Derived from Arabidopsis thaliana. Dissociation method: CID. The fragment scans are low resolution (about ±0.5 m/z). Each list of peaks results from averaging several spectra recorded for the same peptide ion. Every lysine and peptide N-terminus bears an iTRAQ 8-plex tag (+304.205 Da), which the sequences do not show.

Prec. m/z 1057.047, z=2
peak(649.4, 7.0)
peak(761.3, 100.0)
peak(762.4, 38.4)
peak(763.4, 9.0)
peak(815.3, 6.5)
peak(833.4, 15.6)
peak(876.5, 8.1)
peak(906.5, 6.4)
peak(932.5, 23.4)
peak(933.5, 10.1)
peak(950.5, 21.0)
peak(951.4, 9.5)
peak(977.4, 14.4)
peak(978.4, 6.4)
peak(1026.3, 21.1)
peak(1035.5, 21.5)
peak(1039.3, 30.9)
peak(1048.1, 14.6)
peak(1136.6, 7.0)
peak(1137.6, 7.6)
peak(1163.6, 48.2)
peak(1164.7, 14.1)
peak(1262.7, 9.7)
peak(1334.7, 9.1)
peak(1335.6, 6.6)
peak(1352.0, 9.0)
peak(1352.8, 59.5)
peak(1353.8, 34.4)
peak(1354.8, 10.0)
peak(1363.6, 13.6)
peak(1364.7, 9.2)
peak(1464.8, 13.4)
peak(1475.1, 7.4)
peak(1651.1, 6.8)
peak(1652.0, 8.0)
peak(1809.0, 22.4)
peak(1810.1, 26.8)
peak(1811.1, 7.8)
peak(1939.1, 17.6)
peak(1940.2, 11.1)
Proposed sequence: GTWTTVWTDGLTSLDR
P(correct): 99%
PTMs: only the fixed ones; Formula: C87[13C]7H145N24[15N]O30; Calculated monoisotopic mass: 2112.0794 Da; Intensity explained: 72%; Protein's organism: Arabidopsis thaliana
Assignments: {"761.3": "y7", "876.5": "y8", "977.4": "y9", "1163.6": "y10", "1262.7": "y11", "1363.6": "y12", "1464.8": "y13", "649.4": "b3", "950.5": "b6", "1136.6": "b7", "1352.8": "b9", "1939.1": "b15", "833.4": "b5-18", "932.5": "b6-18", "1334.7": "b9-18", "1048.1": "parent-18^2", "762.4": "y7 13C", "933.5": "b6-18 13C", "951.4": "b6 13C", "978.4": "y9 13C", "1164.7": "y10 13C", "1335.6": "b9-18 13C", "1353.8": "b9 13C", "1364.7": "y12 13C", "1940.2": "b15 13C"}